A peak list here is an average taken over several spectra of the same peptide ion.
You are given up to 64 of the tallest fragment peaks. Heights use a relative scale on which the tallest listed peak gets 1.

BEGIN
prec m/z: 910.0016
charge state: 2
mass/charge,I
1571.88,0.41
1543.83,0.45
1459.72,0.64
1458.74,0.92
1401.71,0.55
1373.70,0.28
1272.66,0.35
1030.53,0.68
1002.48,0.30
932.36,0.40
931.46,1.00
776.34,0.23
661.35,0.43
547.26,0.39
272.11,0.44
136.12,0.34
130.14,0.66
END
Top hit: RYEIVNGVVEIEGITK (prob. 90%)
Formula: C81H135N21O26
Calculated mass: 1817.9887 Da
Bonds covered: 7 of 15
Fragment annotation: [(136.12, "Y immonium"), (547.26, "y5"), (661.35, "b5"), (931.46, "b8"), (932.36, "b8 M+1"), (1002.48, "a9"), (1030.53, "b9"), (1272.66, "b11"), (1373.70, "a12"), (1401.71, "b12"), (1458.74, "b13"), (1459.72, "b13 M+1"), (1571.88, "b14")]

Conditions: The sample material stems from Zea mays. The technique used to fragment the peptides was HCD. Expect fragment mass errors of up to 0.5 m/z.